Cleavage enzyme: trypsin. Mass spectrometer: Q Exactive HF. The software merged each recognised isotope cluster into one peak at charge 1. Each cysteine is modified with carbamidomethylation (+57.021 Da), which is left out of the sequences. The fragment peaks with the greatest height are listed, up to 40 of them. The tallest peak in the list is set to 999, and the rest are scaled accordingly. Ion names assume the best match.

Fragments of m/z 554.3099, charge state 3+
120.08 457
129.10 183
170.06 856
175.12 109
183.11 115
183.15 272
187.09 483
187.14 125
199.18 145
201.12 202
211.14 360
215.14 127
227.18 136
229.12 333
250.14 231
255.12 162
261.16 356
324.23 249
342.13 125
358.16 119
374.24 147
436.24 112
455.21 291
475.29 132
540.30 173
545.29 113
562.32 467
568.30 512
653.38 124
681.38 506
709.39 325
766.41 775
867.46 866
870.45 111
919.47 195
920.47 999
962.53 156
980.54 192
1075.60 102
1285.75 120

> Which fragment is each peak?
mz,ion
261.16,y(2)
374.24,y(3)
475.29,y(4)
562.32,y(5)
709.39,y(6)
766.41,y(7)
867.46,y(8)
980.54,y(9)
229.12,b(2)
358.16,b(3)
455.21,b(4)
568.30,b(5)
681.38,b(6)
129.10,y(1)-H2O
962.53,y(9)-H2O
1285.75,y(12)-H2O
201.12,a(2)
540.30,a(5)
183.15,int PI-CO
187.14,int LT-CO
199.18,int II-CO
211.14,int PI
215.14,int LT
227.18,int II
324.23,int PII
342.13,int DQ[+0.9840]P
120.08,imm(F)

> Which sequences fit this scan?
LDQ[+0.9840]PIILTGFSTLNK [confident, 99%]